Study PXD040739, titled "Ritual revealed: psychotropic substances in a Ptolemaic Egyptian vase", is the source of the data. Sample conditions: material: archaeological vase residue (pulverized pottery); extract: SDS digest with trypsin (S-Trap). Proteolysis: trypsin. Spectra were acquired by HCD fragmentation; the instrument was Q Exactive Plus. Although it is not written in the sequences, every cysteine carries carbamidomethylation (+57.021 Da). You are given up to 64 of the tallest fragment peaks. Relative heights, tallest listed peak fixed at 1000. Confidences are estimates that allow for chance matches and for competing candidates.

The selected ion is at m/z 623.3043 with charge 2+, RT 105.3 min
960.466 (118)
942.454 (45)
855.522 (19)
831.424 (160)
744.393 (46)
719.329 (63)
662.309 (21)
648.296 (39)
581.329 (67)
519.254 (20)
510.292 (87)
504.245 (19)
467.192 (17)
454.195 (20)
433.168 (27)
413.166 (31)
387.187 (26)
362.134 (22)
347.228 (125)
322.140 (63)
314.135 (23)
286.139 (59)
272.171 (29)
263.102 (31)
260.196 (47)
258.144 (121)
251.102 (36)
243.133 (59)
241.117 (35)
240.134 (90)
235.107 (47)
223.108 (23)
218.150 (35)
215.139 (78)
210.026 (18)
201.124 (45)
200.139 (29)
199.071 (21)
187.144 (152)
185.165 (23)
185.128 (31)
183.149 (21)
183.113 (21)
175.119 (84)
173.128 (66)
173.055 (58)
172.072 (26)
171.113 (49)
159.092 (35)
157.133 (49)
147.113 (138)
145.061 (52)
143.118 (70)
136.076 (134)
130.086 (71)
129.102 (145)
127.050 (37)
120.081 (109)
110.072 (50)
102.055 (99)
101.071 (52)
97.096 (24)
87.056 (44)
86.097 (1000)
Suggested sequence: N(+0.98)GLESYAYSLK
Confidence: 0.98
Modifications: deamidation on N1
Chemical formula: C56H84N12O20
Mass error: +1.3 ppm
Share of listed intensity explained: 70%
Cleavages seen: 9 of 10
Order not shown by the fragments: N1-G2
Assignments:
960.466 (118) y8
942.454 (45) y8-H2O
855.522 (19) none
831.424 (160) y7
744.393 (46) y6
719.329 (63) none
662.309 (21) none
648.296 (39) none
581.329 (67) y5
519.254 (20) none
510.292 (87) y4
504.245 (19) none
467.192 (17) none
454.195 (20) none
433.168 (27) none
413.166 (31) none
387.187 (26) internal-GLES
362.134 (22) none
347.228 (125) y3
322.140 (63) internal-SYA
314.135 (23) none
286.139 (59) b3
272.171 (29) none
263.102 (31) none
260.196 (47) y2
258.144 (121) a3
251.102 (36) internal-SY
243.133 (59) internal-LE
241.117 (35) none
240.134 (90) none
235.107 (47) internal-YA
223.108 (23) internal-SY-CO
218.150 (35) none
215.139 (78) internal-LE-CO
210.026 (18) none
201.124 (45) internal-SL
200.139 (29) none
199.071 (21) none
187.144 (152) none
185.165 (23) none
185.128 (31) none
183.149 (21) none
183.113 (21) internal-SL-H2O
175.119 (84) none
173.128 (66) internal-SL-CO
173.055 (58) b2
172.072 (26) none
171.113 (49) internal-GL
159.092 (35) none
157.133 (49) none
147.113 (138) y1
145.061 (52) a2
143.118 (70) internal-GL-CO
136.076 (134) imm. Y
130.086 (71) y1-NH3
129.102 (145) y1-H2O
127.050 (37) none
120.081 (109) none
110.072 (50) none
102.055 (99) imm. E
101.071 (52) none
97.096 (24) none
87.056 (44) none
86.097 (1000) imm. L/I